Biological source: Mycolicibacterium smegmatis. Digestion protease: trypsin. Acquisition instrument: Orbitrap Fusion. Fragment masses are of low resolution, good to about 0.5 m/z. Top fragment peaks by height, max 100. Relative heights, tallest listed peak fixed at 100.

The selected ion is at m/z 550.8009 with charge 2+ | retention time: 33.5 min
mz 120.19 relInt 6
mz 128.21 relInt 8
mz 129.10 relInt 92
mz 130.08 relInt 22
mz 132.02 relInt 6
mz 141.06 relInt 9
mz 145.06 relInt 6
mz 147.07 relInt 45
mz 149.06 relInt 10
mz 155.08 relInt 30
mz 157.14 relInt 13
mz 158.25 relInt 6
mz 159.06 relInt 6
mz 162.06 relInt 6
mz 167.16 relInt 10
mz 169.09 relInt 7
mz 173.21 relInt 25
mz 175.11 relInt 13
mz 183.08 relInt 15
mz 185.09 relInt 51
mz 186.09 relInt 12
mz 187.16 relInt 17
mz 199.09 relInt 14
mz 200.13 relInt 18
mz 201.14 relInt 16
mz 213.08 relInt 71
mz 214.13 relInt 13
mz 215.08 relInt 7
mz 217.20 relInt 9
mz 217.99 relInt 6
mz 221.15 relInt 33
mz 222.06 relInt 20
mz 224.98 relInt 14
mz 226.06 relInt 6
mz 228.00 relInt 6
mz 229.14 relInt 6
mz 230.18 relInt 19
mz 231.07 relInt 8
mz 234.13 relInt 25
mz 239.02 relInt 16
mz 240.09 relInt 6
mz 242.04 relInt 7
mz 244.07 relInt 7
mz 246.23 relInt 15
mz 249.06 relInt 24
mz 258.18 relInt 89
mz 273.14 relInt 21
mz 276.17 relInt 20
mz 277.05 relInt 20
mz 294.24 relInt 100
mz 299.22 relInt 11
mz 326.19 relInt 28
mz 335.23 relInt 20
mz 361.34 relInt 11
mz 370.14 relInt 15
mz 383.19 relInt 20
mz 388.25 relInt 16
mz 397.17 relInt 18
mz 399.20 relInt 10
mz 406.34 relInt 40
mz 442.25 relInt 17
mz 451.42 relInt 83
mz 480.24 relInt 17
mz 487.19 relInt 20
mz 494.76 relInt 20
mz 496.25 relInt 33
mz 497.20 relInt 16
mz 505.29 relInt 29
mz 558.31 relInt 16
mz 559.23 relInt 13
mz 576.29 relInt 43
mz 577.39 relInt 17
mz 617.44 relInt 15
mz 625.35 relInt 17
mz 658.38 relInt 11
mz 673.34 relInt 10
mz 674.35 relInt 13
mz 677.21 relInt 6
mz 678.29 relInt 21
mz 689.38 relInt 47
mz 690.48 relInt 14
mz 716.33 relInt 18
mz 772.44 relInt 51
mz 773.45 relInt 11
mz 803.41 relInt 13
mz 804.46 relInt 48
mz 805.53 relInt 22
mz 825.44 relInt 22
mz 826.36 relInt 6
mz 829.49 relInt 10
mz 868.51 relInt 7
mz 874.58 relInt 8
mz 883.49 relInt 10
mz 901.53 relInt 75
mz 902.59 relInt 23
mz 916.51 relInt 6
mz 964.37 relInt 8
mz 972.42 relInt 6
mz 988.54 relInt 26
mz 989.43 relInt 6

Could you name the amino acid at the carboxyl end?
Lysine (K)

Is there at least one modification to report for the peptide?
No reportable modification.

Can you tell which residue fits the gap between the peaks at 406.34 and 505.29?
The peaks are 98.95 apart, matching valine (V) with residue mass 99.07.

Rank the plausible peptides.
AGAPDLAVATSK, probability 99%

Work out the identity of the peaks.
y1 147.07; y2 234.13; y3 335.23; y4 406.34; y5 505.29; y6 576.29; y7 689.38; y8 804.46; y9 901.53; y9 2+ 451.42; y10 972.42; b2 129.10; b3 200.13; y4-H2O 388.25; y6-H2O 558.31; y9-H2O 883.49; b8-H2O 677.21; y6 isotope 577.39; y7 isotope 690.48; y8 isotope 805.53; y9 isotope 902.59

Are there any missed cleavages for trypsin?
No.

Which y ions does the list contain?
y1, y2, y3, y4, y5, y6, y7, y8, y9 and y10.

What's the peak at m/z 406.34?
The ion y4 accounts for m/z 406.34: the last 4 residues (ATSK), charge 1+.

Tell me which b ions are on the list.
b2 and b3.